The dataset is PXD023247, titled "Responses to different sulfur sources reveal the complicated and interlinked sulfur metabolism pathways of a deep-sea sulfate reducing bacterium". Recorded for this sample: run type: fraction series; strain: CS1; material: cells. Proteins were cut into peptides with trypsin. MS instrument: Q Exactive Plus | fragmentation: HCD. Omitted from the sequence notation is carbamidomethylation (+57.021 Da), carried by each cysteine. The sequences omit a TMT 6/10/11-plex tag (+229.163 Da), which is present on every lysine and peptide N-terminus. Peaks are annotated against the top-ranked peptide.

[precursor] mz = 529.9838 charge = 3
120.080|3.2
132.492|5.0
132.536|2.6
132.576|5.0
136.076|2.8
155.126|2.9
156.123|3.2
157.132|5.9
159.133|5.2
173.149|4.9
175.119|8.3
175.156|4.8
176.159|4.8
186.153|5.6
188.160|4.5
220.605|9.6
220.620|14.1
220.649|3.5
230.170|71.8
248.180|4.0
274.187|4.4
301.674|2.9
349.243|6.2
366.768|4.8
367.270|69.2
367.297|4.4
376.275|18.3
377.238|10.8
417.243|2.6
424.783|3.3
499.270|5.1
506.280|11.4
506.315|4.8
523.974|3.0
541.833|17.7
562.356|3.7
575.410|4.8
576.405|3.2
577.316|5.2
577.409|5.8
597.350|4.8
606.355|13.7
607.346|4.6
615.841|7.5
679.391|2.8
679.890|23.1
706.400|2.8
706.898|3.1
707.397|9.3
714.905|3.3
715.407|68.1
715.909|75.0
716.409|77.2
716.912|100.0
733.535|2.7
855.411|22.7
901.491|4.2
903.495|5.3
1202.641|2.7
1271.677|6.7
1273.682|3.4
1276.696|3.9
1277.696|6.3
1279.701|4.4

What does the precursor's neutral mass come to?
Evaluating 3 × (m/z − 1.00728) gives 1586.930 Da.

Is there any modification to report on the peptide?
No, none.

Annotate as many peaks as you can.
376.28 (y1), 733.54 (y2), 367.27 (y2(2+)), 424.78 (y3(2+)), 506.32 (y4(2+)), 541.83 (y5(2+)), 606.36 (y6(2+)), 377.24 (b1), 506.28 (b2), 577.32 (b3), 855.41 (b5), 597.35 (y6-18(2+)), 349.24 (a1), 523.97 (prec-18(3+)), 120.08 (imm F), 136.08 (imm Y), 230.17 (tag ion)

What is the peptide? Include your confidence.
1. FEAYDKK (confidence 99%)

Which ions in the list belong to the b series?
b1, b2, b3 and b5.

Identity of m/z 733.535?
m/z 733.535: y2, the last 2 residues (KK), charge 1+.

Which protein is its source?
Integration host factor subunit alpha (DQK91_03770, A0A6P1ZKF7), residues 55 to 61.